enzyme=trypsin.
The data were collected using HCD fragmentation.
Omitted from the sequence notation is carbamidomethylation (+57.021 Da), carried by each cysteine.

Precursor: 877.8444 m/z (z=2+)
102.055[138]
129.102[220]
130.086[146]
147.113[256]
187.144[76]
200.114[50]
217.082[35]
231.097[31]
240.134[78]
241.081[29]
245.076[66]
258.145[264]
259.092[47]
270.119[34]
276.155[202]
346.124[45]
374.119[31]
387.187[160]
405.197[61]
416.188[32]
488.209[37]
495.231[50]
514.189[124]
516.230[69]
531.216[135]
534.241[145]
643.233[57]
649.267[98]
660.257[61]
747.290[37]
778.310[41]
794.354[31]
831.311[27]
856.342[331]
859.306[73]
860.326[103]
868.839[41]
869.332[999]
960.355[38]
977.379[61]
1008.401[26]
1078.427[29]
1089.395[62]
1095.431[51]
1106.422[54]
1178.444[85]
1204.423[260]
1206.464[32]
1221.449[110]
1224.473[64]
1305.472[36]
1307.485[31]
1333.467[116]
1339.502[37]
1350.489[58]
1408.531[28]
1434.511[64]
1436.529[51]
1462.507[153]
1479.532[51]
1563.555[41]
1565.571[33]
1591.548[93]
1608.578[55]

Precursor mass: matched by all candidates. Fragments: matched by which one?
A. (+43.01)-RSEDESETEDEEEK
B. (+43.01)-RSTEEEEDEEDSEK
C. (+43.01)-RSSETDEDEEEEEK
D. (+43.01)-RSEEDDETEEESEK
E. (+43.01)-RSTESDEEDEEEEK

Candidate A. Matched ions (b and y): 21 for A, 5 for B, 9 for C, 9 for D and 11 for E.

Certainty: secure, 99%
Assigned peaks:
* 102.055 = immonium E
* 129.102 = y1-H2O
* 130.086 = y1-NH3
* 147.113 = y1
* 200.114 = b1
* 217.082 = int SE
* 231.097 = int ET
* 241.081 = int EE-H2O
* 245.076 = int ED
* 258.145 = y2-H2O
* 259.092 = int EE
* 270.119 = b2-NH3
* 276.155 = y2
* 346.124 = int ESE
* 374.119 = int EDE
* 387.187 = y3-H2O
* 405.197 = y3
* 416.188 = b3
* 514.189 = b4-NH3
* 516.230 = y4-H2O
* 531.216 = b4
* 534.241 = y4
* 643.233 = b5-NH3
* 649.267 = y5
* 660.257 = b5
* 747.290 = b6
* 778.310 = y6
* 859.306 = b7-NH3
* 868.839 = parent-H2O 2+
* 869.332 = parent-NH3 2+
* 960.355 = b8-NH3
* 977.379 = b8
* 1008.401 = y8
* 1078.427 = a9
* 1089.395 = b9-NH3
* 1095.431 = y9
* 1106.422 = b9
* 1204.423 = b10-NH3
* 1206.464 = y10-H2O
* 1221.449 = b10
* 1224.473 = y10
* 1333.467 = b11-NH3
* 1339.502 = y11
* 1350.489 = b11
* 1462.507 = b12-NH3
* 1479.532 = b12
* 1591.548 = b13-NH3
* 1608.578 = b13